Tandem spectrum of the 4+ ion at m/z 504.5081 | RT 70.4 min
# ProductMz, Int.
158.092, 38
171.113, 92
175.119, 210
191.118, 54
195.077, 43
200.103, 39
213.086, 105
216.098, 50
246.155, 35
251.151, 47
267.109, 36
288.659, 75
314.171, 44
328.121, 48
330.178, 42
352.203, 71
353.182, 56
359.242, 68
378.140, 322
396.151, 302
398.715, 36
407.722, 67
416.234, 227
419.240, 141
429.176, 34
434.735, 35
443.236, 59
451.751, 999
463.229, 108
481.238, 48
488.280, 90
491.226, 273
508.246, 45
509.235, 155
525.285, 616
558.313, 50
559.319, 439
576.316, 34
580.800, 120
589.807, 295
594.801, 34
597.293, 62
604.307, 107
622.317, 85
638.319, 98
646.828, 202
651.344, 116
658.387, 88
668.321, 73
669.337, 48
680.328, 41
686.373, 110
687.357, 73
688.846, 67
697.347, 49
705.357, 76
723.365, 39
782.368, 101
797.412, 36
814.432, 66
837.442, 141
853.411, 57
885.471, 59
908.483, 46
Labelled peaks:
- 175.119: y1 +R
- 419.240: y3 +PF
- 352.203: y5++ +QR
- 416.234: y6++ +Q
- 451.751: y7++ +A
- 525.285: y8++ +F
- 589.807: y9++ +E
- 646.828: y10++ +N
- 697.347: y11++ +T
- 396.151: b3 +EEH
- 509.235: b4 +L
- 622.317: b5 +L
- 723.365: b6 +T
- 158.092: y1-NH3
- 558.313: y4-NH3
- 686.373: y5-NH3
- 814.432: y6-NH3
- 407.722: y6-NH3++
- 885.471: y7-NH3
- 443.236: y7-NH3++
- 580.800: y9-H2O++
- 638.319: y10-NH3++
- 378.140: b3-H2O
- 491.226: b4-H2O
- 604.307: b5-H2O
- 705.357: b6-H2O
- 353.182: b6-H2O++
- 481.238: a4
- 200.103: int(AQ)
- 216.098: int(TN)
- 251.151: int(HL)
- 267.109: int(EH)
Call: EEHLLTNEFAQQRPFR - 0.99
Calculated mass: 2014.0021 Da
Precursor error: +0.6 ppm
Intensity explained: 68%
From protein: Prolyl 4-hydroxylase alpha subunit Fe(2+) 2OG dioxygenase domain-containing protein (Rmet_2547, Q1LKA2)
Residues: 29-44
Taxon: Cupriavidus metallidurans

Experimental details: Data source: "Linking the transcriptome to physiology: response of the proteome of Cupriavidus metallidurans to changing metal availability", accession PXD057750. Biological source: Cupriavidus metallidurans CH34. Experimental condition: medium: Tris-buffered mineral salt medium with sodium gluconate. The enzyme used for digestion was trypsin. The instrument was Orbitrap Exploris 480, and the fragmentation method was HCD.